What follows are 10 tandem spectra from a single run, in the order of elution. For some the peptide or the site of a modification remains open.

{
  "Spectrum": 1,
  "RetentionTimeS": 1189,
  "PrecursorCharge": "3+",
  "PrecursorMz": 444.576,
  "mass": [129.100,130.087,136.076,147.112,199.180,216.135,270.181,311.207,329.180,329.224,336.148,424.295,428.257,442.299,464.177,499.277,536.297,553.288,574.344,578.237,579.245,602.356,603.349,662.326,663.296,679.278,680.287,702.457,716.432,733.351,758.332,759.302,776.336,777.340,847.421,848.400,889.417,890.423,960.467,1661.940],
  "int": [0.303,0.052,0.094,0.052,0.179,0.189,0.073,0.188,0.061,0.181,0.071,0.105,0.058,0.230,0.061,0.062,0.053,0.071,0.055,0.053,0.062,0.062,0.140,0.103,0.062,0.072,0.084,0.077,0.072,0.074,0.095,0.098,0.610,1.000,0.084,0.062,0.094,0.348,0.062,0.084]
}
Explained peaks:
578.24  y(4)
679.28  y(5) +T
776.34  y(6) +P
889.42  y(7) +L
442.30  b(4)
758.33  y(6)-H2O
759.30  y(6)-NH3
424.30  b(4)-H2O
199.18  a(2)
579.25  y(4) 13C
680.29  y(5) 13C
777.34  y(6) 13C
890.42  y(7) 13C
Top hit: ILSKLPTNEC[Carbamidomethyl]R with an M+1 precursor
P(correct): 0.85
Other possibilities: another sequence or form [0.15]
Elemental formula: C56H99N17O18S

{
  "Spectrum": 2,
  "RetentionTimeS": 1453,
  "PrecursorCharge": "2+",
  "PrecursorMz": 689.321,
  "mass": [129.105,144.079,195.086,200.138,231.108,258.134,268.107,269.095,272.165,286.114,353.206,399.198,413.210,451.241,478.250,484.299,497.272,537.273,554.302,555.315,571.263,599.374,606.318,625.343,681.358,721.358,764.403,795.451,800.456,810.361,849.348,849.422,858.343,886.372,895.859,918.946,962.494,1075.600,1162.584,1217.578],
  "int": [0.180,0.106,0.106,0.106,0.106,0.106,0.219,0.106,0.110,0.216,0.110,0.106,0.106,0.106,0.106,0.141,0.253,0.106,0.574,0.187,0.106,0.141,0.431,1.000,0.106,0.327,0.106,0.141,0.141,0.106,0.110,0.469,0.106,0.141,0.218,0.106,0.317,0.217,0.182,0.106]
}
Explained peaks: no ion series assigned
Top hit: unidentified

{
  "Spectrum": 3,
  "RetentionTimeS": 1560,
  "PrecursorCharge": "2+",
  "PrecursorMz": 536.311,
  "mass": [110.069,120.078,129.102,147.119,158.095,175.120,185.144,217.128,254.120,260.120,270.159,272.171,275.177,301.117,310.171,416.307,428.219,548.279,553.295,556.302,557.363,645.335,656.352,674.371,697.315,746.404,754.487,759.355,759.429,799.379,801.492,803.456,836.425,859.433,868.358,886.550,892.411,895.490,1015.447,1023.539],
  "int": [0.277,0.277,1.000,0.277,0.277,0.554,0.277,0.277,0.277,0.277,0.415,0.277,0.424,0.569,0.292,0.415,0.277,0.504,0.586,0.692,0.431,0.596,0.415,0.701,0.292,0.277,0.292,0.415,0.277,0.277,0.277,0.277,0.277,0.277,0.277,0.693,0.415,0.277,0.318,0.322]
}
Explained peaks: no ion series assigned
Top hit: unidentified

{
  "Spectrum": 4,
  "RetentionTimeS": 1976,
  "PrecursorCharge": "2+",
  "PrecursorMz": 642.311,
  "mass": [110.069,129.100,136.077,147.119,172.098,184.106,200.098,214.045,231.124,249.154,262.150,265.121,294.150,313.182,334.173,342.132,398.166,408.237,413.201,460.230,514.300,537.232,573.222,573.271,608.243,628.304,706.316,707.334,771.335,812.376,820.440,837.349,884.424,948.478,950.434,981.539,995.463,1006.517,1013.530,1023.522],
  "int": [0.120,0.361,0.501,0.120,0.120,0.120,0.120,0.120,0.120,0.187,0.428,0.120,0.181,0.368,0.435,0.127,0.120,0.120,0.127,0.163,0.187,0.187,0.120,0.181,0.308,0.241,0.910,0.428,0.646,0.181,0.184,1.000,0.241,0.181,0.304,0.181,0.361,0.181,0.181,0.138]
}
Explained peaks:
262.15  y(2) +SR
706.32  y(7)
837.35  y(8) +M
950.43  y(9) +I
334.17  b(3) +GLY
136.08  imm Y
Top hit: GLYIMGGNTDSR
P(correct): 0.60
Other possibilities: another sequence or form [0.40]

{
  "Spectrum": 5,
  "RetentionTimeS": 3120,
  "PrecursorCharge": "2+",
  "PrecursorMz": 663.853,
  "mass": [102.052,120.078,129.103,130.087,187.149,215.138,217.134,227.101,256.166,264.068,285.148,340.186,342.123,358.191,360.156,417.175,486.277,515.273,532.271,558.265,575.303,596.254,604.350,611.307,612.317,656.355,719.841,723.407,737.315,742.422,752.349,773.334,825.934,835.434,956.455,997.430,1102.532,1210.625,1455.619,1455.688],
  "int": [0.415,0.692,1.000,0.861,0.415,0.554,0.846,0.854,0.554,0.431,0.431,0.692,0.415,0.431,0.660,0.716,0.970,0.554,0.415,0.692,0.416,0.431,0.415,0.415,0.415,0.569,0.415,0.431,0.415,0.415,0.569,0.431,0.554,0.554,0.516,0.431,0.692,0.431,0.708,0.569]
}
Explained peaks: no ion series assigned
Top hit: unassigned

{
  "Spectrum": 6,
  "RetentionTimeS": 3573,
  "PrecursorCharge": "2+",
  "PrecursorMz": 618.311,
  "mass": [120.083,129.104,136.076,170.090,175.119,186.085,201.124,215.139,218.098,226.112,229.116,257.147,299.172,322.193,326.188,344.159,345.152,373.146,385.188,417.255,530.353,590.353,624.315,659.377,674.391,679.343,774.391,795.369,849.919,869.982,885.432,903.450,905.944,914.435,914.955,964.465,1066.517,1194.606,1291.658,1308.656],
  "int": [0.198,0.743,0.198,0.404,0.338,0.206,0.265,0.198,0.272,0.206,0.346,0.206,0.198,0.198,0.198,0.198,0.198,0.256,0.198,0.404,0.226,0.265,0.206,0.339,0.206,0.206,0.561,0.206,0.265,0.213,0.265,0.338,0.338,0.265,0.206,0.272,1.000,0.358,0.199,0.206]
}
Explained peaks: no ion series assigned
Top hit: no peptide assigned

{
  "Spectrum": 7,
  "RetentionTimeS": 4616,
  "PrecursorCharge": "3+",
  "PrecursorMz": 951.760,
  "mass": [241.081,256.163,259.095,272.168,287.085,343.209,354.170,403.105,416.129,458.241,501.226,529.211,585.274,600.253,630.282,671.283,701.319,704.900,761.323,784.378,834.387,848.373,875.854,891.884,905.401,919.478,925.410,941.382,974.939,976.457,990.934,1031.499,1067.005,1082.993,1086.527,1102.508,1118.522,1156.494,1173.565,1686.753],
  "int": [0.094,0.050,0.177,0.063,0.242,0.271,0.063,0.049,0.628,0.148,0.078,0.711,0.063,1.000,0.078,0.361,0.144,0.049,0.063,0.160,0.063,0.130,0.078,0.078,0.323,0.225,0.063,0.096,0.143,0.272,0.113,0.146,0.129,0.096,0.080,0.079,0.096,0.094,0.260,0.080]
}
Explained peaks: no ion series assigned
Top hit: unidentified

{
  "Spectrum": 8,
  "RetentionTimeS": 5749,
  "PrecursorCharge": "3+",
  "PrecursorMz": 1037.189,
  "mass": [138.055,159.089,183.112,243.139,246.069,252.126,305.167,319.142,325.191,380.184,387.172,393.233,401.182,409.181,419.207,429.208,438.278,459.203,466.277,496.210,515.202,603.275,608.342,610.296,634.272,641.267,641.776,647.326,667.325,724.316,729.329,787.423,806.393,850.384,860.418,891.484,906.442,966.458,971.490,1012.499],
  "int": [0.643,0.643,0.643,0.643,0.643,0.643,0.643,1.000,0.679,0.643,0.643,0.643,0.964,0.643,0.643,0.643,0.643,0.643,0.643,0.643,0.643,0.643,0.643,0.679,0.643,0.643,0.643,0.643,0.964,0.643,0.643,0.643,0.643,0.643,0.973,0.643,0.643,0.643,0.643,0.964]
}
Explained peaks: no ion series assigned
Top hit: no confident match

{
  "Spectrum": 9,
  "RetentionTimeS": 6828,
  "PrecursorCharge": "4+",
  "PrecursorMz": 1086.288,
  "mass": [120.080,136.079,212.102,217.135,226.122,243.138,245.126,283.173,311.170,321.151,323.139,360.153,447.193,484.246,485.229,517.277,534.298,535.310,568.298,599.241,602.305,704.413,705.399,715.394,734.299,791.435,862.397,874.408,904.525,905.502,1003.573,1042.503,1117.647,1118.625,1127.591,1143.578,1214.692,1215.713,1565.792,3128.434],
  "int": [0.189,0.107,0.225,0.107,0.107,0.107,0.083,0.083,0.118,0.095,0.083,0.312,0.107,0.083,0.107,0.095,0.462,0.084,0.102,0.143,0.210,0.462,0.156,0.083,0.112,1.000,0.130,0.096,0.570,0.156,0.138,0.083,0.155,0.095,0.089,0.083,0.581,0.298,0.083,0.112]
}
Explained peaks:
534.30  y(4)
704.41  y(6) +GI
791.44  y(7) +S
904.53  y(8) +I
1003.57  y(9) +V
1117.65  y(10) +N
1214.69  y(11) +P
599.24  b(5)
3128.43  b(28)
321.15  y(2)-NH3
517.28  y(4)-NH3
212.10  a(2)
245.13  PF internal
311.17  PNV internal
360.15  PFD internal
120.08  imm F
Top hit: [Gln->pyro-Glu]-QQPFDSSAEKPQFPGASAEFIDHLEFIQPNVISGIPVYR
P(correct): 0.60
Other possibilities: another sequence or form [0.40]

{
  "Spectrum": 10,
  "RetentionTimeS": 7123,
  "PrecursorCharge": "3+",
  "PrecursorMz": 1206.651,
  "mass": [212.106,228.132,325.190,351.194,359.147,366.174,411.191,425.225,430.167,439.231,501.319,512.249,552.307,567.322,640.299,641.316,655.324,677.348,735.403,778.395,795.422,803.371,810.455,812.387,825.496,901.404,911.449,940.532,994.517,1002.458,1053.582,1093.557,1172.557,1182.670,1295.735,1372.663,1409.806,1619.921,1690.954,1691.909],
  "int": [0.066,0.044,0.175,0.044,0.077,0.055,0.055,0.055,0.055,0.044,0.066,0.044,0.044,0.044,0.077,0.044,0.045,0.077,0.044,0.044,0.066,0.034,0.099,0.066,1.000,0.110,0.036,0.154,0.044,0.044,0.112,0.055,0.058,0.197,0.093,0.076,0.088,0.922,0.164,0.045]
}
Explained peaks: no ion series assigned
Top hit: none found

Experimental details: The sample comes from Cyprinus carpio. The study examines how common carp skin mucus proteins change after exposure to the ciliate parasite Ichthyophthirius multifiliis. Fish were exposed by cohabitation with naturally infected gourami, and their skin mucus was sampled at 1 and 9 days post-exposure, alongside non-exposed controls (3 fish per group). Sample details: material: skin mucus; treatment: non-exposed control; group: non-exposed control. Cleavage enzyme: trypsin. Spectrometer: TripleTOF 5600.